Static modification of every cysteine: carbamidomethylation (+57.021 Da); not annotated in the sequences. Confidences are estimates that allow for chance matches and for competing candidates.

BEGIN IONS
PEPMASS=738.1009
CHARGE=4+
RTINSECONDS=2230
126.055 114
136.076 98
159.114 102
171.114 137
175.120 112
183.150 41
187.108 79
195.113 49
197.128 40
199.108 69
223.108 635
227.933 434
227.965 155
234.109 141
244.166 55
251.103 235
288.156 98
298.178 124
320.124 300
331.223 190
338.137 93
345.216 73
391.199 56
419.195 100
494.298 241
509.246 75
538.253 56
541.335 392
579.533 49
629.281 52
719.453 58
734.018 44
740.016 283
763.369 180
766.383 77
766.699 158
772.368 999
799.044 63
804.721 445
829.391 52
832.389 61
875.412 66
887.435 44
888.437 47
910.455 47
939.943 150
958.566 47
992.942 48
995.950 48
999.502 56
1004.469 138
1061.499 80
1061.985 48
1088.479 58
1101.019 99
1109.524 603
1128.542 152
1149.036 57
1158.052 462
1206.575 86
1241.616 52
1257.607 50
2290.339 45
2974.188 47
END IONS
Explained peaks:
mz,ion
175.120,y1 +R
331.223,y2 +R
763.369,y11^2
509.246,y11^3
875.412,y13^2 +SH
939.943,y14^2 +E
1109.524,y17^2 +PIE
740.016,y17^3
1158.052,y18^2 +P
772.368,y18^3
1206.575,y19^2 +P
804.721,y19^3
251.103,b2 +SY
338.137,b3 +S
538.253,b5 +VT
995.950,y15-NH3^2
1101.019,y17-NH3^2
1149.036,y18-H2O^2
320.124,b3-H2O
419.195,b4-H2O
223.108,a2
159.114,int. SV-CO
171.114,int. TP-CO
187.108,int. SV
195.113,int. PP
199.108,int. TP
288.156,int. SVT
298.178,int. VTP
391.199,int. IYN
136.076,immonium Y
Candidate: SYSVTPPPIEESHPYYHEIYNDRR (very high)
Modifications: none
Formula: C133H189N35O42
Monoisotopic mass: 2948.3729 Da
Precursor mass error: +0.5 ppm
Matched intensity: 65%
Cleavages seen: 10 of 23
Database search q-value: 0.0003
Species: Heterocephalus glaber
Measured neutral mass: 2948.374 Da

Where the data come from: Species listed for the study: Mus musculus and Heterocephalus glaber. The study asks how naked mole-rat hearts handle glycogen under anoxia and whether amylase protein is present in naked mole-rat and mouse organs. Heart, liver and brain homogenates from both species were separated by SDS-PAGE, and bands in the expected amylase size ranges were excised and analysed by proteomics to verify amylase. For digestion, trypsin was used. The mass spectrometer used was Orbitrap Exploris 480, with HCD as the fragmentation method.